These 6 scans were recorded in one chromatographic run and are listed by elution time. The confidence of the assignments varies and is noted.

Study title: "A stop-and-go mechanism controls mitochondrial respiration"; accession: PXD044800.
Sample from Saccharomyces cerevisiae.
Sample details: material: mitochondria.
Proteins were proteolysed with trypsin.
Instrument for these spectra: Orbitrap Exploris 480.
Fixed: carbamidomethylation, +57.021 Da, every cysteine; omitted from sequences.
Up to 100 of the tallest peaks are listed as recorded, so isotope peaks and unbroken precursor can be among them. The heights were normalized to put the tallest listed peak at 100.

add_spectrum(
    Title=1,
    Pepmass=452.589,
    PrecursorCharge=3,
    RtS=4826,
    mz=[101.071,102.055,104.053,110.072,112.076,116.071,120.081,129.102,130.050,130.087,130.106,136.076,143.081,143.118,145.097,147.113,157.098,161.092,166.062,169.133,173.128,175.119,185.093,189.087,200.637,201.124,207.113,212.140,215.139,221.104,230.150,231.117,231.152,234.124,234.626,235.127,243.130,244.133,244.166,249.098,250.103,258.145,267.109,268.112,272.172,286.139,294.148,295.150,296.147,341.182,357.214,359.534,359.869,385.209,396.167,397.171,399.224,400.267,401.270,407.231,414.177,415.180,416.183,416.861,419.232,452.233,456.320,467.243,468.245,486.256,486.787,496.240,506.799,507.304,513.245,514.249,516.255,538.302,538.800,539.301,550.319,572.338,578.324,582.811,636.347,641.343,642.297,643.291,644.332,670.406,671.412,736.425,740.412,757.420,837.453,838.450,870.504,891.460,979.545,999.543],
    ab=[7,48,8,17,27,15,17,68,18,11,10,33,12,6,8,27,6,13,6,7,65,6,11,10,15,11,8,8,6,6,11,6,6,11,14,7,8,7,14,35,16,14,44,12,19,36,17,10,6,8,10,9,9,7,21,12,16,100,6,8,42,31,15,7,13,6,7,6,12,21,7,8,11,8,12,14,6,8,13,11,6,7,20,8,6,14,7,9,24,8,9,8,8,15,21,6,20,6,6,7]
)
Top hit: [Formyl]-TVKELIEDPRK (50%); alternatively TVK[Formyl]ELIEDPRK (35%)
The peaks do not settle the modification site.
Ion assignments, assuming the first: 400.267 y_3, 129.102 y_1-H2O, 102.055 a_1, 147.113 y_1, 644.332 y_5, 486.256 b_4, 870.504 y_7, 130.050 b_1, 757.420 y_6, 200.637 y_3^2+, 234.626 b_4-H2O^2+, 468.245 b_4-H2O, 201.124 a_2, 130.087 y_1-NH3, 130.106 y_1-H2O M+1, 357.214 b_3, 235.127 b_4-H2O^2+ M+1, 999.543 y_8, 401.270 y_3 M+1

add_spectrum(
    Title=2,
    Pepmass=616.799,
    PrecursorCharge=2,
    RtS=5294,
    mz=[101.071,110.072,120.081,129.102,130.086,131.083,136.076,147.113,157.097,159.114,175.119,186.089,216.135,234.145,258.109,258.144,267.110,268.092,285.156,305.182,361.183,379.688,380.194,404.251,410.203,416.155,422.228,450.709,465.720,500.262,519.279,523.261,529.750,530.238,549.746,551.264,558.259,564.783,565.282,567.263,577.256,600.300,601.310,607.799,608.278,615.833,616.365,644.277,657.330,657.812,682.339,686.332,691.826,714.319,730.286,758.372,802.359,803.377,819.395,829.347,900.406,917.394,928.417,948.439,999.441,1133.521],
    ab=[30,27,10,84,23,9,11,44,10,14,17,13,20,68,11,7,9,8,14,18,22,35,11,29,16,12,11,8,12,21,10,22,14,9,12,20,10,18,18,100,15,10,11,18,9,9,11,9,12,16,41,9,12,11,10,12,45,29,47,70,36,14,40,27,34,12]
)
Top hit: VGQEHYDVASK (99%)
Mods: none | Chemical formula: C53H81N15O19 | Calculated monoisotopic mass: 1231.5833 Da | Bonds covered: 10 of 10
Ion assignments: 567.263 y_10^2+, 129.102 a_2, 829.347 b_7, 234.145 y_2, 819.395 y_7, 147.113 y_1, 682.339 y_6, 928.417 b_8, 999.441 b_9, 101.071 imm. Q, 404.251 y_4, 948.439 y_8, 110.072 imm. H, 130.086 y_1-NH3, 523.261 a_5, 551.264 b_5, 216.135 y_2-H2O, 305.182 y_3, 607.799 precursor-H2O^2+, 410.203 y_7^2+, 529.750 y_9-H2O^2+, 285.156 b_3, 186.089 int(GQ), 1133.521 y_10, 465.720 y_8-H2O^2+, 416.155 int(HYD), 258.109 int(QE), 136.076 imm. Y, 714.319 b_6, 558.259 y_10-H2O^2+, 519.279 y_5, 157.097 b_2, 608.278 precursor-NH3^2+, 530.238 y_9-NH3^2+, 267.110 int(EH), 258.144 int(VAS)

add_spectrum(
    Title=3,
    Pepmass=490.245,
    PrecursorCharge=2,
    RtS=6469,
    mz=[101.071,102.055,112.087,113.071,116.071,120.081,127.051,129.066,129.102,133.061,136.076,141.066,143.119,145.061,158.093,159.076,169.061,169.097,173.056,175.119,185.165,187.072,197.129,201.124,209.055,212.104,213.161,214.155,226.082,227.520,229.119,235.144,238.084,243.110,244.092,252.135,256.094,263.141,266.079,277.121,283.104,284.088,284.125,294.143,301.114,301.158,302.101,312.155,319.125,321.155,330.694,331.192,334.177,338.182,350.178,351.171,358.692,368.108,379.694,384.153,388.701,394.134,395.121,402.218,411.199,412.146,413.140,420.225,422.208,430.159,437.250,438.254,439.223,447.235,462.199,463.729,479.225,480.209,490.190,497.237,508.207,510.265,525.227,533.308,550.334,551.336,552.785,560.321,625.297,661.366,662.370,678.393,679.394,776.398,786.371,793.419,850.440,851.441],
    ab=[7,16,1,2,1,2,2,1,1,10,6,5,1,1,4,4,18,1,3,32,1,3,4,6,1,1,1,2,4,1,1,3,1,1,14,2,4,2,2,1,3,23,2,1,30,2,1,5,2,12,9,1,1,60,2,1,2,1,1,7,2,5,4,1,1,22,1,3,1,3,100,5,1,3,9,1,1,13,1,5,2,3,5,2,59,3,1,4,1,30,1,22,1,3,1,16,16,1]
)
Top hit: EGDQIVYR (99%)
Mods: none | Chemical formula: C42H66N12O15 | Calculated monoisotopic mass: 978.4771 Da | Bonds covered: 7 of 7
Ion assignments: 437.250 y_3, 338.182 y_2, 550.334 y_4, 175.119 y_1, 301.114 int(GDQ), 661.366 y_5-NH3, 284.088 b_3-H2O, 412.146 b_4-H2O, 678.393 y_5, 169.061 b_2-H2O, 793.419 y_6, 850.440 y_7, 102.055 a_1, 244.092 int(DQ), 321.155 y_2-NH3, 101.071 imm. Q, 136.076 imm. Y, 525.227 b_5-H2O, 438.254 y_3 M+1, 159.076 a_2, 158.093 y_1-NH3, 420.225 y_3-NH3, 173.056 int(GD), 551.336 y_4 M+1, 430.159 b_4, 776.398 y_6-NH3, 187.072 b_2, 235.144 int(VY-CO), 263.141 int(VY), 533.308 y_4-NH3, 388.701 y_6-NH3^2+, 851.441 y_7 M+1, 679.394 y_5 M+1, 112.087 imm. R-NH3, 662.370 y_5-NH3 M+1, 145.061 int(GD-CO), 185.165 int(IV-CO), 213.161 int(IV), 302.101 b_3

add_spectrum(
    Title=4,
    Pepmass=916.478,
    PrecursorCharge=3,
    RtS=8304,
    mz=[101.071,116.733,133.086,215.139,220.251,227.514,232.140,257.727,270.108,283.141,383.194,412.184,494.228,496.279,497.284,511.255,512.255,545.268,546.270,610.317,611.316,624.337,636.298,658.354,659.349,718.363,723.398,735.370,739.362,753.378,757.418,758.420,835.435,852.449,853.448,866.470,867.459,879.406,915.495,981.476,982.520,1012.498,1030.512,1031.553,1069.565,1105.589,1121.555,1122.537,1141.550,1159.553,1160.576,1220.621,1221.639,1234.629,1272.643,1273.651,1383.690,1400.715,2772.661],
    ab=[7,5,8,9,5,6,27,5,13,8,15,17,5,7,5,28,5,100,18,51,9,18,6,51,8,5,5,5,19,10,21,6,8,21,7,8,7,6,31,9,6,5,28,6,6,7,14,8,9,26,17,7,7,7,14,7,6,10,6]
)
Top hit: EIPANEVVPGDILQLEDGTVIPTDGR (90%)
Mods: none | Chemical formula: C119H195N31O43 | Calculated monoisotopic mass: 2746.4025 Da | Bonds covered: 12 of 25
Ion assignments: 545.268 y_5, 610.317 int(PANEVV), 658.354 y_6, 1030.512 y_10, 232.140 y_2, 1159.553 y_11, 852.449 b_8, 757.418 y_7, 624.337 int(PGDILQ), 546.270 y_5 M+1, 1160.576 y_22-NH3^2+, 412.184 int(PANE), 383.194 int(PGDI), 1121.555 b_11, 1272.643 y_12, 270.108 int(PGD), 1400.715 y_13, 753.378 b_7, 215.139 a_2, 611.316 int(PANEVV) M+1, 1141.550 y_11-H2O, 283.141 int(PAN), 101.071 imm. Q, 496.279 int(PGDIL), 853.448 b_8 M+1, 1273.651 y_12 M+1, 1234.629 b_12, 1383.690 y_13-NH3, 758.420 y_7 M+1, 636.298 b_6-H2O, 735.370 b_7-H2O, 1012.498 y_10-H2O, 497.284 int(PGDIL) M+1

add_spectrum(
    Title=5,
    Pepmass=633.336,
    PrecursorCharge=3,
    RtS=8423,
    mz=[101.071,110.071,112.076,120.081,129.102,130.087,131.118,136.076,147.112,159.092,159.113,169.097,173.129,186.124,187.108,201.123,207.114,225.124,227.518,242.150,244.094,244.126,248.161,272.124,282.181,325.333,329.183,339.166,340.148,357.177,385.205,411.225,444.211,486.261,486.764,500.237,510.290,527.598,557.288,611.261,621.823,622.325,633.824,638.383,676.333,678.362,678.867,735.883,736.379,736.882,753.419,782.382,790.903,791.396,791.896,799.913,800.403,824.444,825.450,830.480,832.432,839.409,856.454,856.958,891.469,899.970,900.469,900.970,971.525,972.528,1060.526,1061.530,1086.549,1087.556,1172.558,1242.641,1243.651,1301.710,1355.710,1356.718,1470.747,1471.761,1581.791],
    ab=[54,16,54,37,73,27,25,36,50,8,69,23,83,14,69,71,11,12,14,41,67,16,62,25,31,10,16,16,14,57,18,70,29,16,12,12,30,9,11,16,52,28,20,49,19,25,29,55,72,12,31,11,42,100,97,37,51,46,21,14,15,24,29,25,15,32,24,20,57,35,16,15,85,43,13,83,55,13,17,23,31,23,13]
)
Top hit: VSLQDIK[Formyl]DFADKVYTK (90%)
Mods: formylation on K7 | Chemical formula: C86H136N20O28 | Calculated monoisotopic mass: 1896.9833 Da | Bonds covered: 15 of 15
Ion assignments: 791.396 y_13-NH3^2+, 791.896 y_13-NH3^2+ M+1, 1086.549 y_9, 173.129 int(SL-CO), 1242.641 y_10, 129.102 y_1-H2O, 736.379 y_6-NH3, 201.123 int(SL), 411.225 y_3, 159.113 a_2, 187.108 b_2, 244.094 int(QD), 248.161 y_2, 357.177 int(LQD), 971.525 y_8, 735.883 y_12^2+, 1243.651 y_10 M+1, 101.071 imm. Q, 621.823 y_10^2+, 147.112 y_1, 638.383 y_5, 824.444 y_7, 1087.556 y_9 M+1, 790.903 y_13-H2O^2+, 242.150 int(LQ), 799.913 y_13^2+, 120.081 imm. F, 136.076 imm. Y, 972.528 y_8 M+1, 899.970 y_15^2+, 753.419 y_6, 1470.747 y_12, 282.181 b_3-H2O, 510.290 y_4, 856.454 y_14^2+, 444.211 int(SLQD), 678.867 y_11^2+ M+1, 622.325 y_10^2+ M+1, 130.087 y_1-NH3, 678.362 y_11^2+, 856.958 y_14^2+ M+1, 272.124 int(K[Formyl]D), 900.469 y_15^2+ M+1, 1356.718 y_11 M+1, 1471.761 y_12 M+1, 169.097 b_2-H2O, 825.450 y_7 M+1, 900.970 y_15^2+ M+2, 1355.710 y_11, 329.183 int(SLQ), 486.261 y_8^2+, 891.469 y_15-NH3^2+, 1581.791 y_13-NH3, 486.764 y_8^2+ M+1, 500.237 int(DIK[Formyl]D)

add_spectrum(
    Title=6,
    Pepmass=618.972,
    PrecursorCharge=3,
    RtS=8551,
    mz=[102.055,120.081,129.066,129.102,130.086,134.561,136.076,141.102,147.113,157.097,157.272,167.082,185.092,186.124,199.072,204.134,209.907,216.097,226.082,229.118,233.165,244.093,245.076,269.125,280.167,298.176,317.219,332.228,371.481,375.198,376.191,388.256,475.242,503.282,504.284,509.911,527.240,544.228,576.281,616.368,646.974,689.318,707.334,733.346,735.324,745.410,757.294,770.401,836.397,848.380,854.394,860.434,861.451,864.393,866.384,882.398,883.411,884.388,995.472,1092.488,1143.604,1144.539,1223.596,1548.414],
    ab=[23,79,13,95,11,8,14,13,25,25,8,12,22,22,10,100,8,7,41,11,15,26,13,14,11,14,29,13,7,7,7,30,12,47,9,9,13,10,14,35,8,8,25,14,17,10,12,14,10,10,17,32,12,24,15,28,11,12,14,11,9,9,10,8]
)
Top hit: ENAPSIVFIDEIDAIGK with an aluminium ion in place of three protons (+23.958 Da); the site is not settled (90%)
Ion assignments: 204.134 y_2, 129.102 y_1-H2O, 120.081 imm. F, 503.282 y_5, 616.368 y_6, 860.434 y_8, 388.256 y_4, 317.219 y_3, 882.398 b_8, 707.334 a_7, 157.097 int(PS-CO), 147.113 y_1, 864.393 b_8-H2O, 102.055 imm. E, 185.092 int(PS), 186.124 y_2-H2O, 854.394 a_8, 735.324 b_7, 995.472 b_9, 298.176 int(PSI), 245.076 int(DE), 167.082 int(PS-H2O), 280.167 int(PSI-H2O), 130.086 y_1-NH3, 229.118 int(ID), 1092.488 b_10-H2O, 745.410 y_7, 504.284 y_5 M+1